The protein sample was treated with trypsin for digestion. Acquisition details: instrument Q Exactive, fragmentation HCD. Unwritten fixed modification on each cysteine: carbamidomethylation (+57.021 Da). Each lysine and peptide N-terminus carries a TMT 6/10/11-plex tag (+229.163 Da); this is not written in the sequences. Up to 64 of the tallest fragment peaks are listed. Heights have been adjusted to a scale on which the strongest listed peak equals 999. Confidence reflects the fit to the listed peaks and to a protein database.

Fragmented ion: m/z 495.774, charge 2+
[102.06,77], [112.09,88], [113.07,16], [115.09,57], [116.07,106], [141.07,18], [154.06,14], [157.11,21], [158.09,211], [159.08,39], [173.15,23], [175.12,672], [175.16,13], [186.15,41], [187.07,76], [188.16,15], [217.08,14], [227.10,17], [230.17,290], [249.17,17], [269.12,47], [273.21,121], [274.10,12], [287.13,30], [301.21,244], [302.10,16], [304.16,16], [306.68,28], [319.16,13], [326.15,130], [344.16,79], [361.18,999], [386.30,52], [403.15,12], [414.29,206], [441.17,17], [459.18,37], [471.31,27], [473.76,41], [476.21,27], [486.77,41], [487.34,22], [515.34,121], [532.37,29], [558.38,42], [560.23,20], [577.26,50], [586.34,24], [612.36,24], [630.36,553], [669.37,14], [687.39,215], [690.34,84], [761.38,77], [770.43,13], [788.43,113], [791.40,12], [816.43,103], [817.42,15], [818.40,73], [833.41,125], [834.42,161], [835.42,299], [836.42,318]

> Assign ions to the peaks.
175.12 -> y1, 304.16 -> y2, 361.18 -> y3, 476.21 -> y4, 577.26 -> y5, 690.34 -> y6, 301.21 -> b1, 414.29 -> b2, 515.34 -> b3, 630.36 -> b4, 687.39 -> b5, 816.43 -> b6, 157.11 -> y1-H2O, 158.09 -> y1-NH3, 287.13 -> y2-NH3, 344.16 -> y3-NH3, 459.18 -> y4-NH3, 560.23 -> y5-NH3, 612.36 -> b4-H2O, 669.37 -> b5-H2O, 273.21 -> a1, 386.30 -> a2, 487.34 -> a3, 788.43 -> a6, 486.77 -> parent-H2O++, 159.08 -> GE-CO internal, 187.07 -> GE internal, 217.08 -> TD internal, 274.10 -> TDG internal, 302.10 -> DGE internal, 403.15 -> TDGE internal, 102.06 -> imm. E, 112.09 -> imm. R-NH3, 230.17 -> tag ion

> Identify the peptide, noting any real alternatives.
ALTDGER - high, 99%

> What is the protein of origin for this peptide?
RCG28728, isoform CRA_a (Gbp4, A6HW65), residues 538 to 544.

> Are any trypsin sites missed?
None.